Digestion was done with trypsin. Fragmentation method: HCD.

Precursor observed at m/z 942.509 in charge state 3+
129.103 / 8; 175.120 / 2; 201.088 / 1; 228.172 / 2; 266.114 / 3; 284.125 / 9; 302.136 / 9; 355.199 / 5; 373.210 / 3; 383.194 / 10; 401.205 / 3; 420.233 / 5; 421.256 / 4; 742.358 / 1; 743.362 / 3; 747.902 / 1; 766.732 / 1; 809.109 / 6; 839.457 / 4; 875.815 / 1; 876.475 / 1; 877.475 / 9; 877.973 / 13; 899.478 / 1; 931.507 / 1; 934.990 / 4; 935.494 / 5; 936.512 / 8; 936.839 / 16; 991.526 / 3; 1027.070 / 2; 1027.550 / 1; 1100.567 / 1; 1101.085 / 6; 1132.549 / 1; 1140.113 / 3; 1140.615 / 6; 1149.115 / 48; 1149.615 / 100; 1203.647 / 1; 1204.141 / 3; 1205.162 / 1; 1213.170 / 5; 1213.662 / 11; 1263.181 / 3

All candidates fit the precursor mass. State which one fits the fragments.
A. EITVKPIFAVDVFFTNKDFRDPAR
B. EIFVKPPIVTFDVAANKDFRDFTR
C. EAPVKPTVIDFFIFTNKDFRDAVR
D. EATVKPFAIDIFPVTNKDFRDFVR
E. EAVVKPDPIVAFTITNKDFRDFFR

D, that is, EATVKPFAIDIFPVTNKDFRDFVR. Compare the matched b and y ions: 2 for A, 1 for B, 2 for C, 13 for D and 2 for E.

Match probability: 99%
Explained peaks: [(175.120, "y1"), (201.088, "b2"), (228.172, "internal VK"), (284.125, "b3-H2O"), (302.136, "b3"), (373.210, "a4"), (383.194, "b4-H2O"), (401.205, "b4"), (420.233, "y6 2+"), (421.256, "y3"), (839.457, "y6"), (875.815, "y22 3+"), (877.475, "y14 2+"), (877.973, "y14 2+ isotope"), (934.990, "y15 2+"), (935.494, "y15 2+ isotope"), (936.512, "b17 2+"), (936.839, "parent-NH3 3+"), (991.526, "y16 2+"), (1140.113, "y19-H2O 2+"), (1140.615, "y19-NH3 2+"), (1149.115, "y19 2+"), (1149.615, "y19 2+ isotope"), (1204.141, "y20-H2O 2+"), (1213.170, "y20 2+"), (1213.662, "y20 2+ isotope")]